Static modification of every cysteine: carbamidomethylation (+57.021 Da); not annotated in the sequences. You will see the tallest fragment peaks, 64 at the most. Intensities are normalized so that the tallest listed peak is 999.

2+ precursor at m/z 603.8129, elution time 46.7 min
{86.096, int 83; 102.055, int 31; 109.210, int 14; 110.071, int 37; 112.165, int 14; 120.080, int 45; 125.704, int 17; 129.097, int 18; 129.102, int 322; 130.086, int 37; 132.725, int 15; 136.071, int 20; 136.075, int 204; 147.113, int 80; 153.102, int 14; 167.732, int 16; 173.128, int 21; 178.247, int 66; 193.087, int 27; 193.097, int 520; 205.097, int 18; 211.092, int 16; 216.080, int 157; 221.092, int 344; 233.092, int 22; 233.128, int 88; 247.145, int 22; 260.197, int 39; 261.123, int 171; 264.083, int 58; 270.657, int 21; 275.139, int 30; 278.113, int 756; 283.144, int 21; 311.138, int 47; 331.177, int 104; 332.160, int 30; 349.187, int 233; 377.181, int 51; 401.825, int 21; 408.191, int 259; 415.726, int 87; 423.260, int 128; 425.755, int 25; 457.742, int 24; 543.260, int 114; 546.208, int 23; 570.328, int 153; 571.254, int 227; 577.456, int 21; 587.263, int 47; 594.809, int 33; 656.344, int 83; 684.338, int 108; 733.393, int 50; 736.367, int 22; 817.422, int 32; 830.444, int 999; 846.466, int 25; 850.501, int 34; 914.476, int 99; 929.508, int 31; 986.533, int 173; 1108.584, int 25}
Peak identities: y1 +K at 147.11; y2 +L at 260.20; y3 +Y at 423.26; y4 +F at 570.33; y5 +Y at 733.39; y6 +P at 830.44; y6^2 at 415.73; y7 +V at 929.51; y8 +G at 986.53; b2 +GY at 221.09; b3 +G at 278.11; b4 +V at 377.18; y1-H2O at 129.10; y1-NH3 at 130.09; a2 at 193.10; a4 at 349.19; precursor-H2O^2 at 594.81; int(PY-CO) at 233.13; int(PY) at 261.12; int(YF-CO) at 283.14; int(YF) at 311.14; int(PYF) at 408.19; int(PYFY) at 571.25; int(PYFYL) at 684.34; immonium L/I at 86.10; immonium F at 120.08; immonium Y at 136.08
Matches: {"GYGVPYFYLK": "99%"}
Modifications: none; Formula: C62H83N11O14; Calculated monoisotopic mass: 1205.6121 Da; Explained intensity: 79%; Bond coverage: 8 of 9; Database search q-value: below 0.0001; Observed mass: 1205.611 Da

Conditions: Sampled organism(s): Prevotella intermedia ATCC 25611 = DSM 20706. Cells lysed and fractionated; SDS-PAGE into 12 gel segments, in-gel trypsin digestion; Dionex UHPLC with Orbitrap Fusion Lumos, FAIMS, HCD/CID/ETD/EThcD. Conditions of this sample: strain: ATCC 25611. The peptides result from digestion with trypsin. Mass spectrometer: Orbitrap Fusion Lumos.